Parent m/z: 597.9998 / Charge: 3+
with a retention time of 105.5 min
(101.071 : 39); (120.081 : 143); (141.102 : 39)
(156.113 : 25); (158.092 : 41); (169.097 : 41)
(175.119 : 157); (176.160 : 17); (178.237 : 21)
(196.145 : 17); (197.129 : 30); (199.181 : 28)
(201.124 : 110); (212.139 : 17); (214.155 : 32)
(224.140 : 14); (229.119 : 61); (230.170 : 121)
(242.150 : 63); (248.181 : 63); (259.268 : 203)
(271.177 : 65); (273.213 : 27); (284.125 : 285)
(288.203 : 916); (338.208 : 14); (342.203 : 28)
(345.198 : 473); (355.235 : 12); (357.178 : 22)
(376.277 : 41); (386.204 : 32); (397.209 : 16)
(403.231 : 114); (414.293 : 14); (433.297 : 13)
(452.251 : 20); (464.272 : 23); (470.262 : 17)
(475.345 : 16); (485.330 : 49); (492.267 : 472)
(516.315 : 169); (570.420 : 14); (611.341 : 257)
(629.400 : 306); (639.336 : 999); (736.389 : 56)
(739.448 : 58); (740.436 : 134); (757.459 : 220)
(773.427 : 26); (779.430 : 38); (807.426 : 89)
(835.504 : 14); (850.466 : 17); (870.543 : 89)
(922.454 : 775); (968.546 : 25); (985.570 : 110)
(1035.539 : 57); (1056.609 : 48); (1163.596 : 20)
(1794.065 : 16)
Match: (+229.16)-N(+0.98)FFPADLQLIDLR (near certain)
Elemental formula: C81[13C]4H131N18[15N]O23; Backbone bonds with an ion: 12 of 12; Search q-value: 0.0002; Protein: Putative sporulation hydrolase CotR (cotR, O06996); Residues: 99-111; Species: Bacillus subtilis
Peak annotations: 175.119 (y1) | 288.203 (y2) | 403.231 (y3) | 516.315 (y4) | 629.400 (y5) | 757.459 (y6) | 870.543 (y7) | 985.570 (y8) | 1056.609 (y9) | 345.198 (b1) | 492.267 (b2) | 639.336 (b3) | 736.389 (b4) | 807.426 (b5) | 922.454 (b6) | 1035.539 (b7) | 1163.596 (b8) | 158.092 (y1-NH3) | 271.177 (y2-NH3) | 386.204 (y3-NH3) | 739.448 (y6-H2O) | 740.436 (y6-NH3) | 968.546 (y8-NH3) | 464.272 (a2) | 611.341 (a3) | 779.430 (a5) | 141.102 (int PA-CO) | 169.097 (int PA) | 201.124 (int DL-CO) | 214.155 (int LQ-CO) | 229.119 (int DL) | 242.150 (int LQ) | 284.125 (int PAD) | 342.203 (int LID) | 355.235 (int LQL) | 357.178 (int DLQ) | 397.209 (int PADL) | 470.262 (int DLQL) | 101.071 (Q immonium) | 120.081 (F immonium) | 230.170 (tag ion)

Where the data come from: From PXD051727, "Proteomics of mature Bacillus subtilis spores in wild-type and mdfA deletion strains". Sample: Bacillus subtilis PY79. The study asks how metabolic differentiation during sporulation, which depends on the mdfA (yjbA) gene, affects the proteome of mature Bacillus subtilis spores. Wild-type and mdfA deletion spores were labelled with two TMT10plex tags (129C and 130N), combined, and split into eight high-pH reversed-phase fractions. Recorded for this sample: strain: PY79; material: mature spores; extract: high pH reversed-phase peptide fraction; fraction: 5. Digestion of the proteins employed trypsin. Data acquired on Orbitrap Fusion.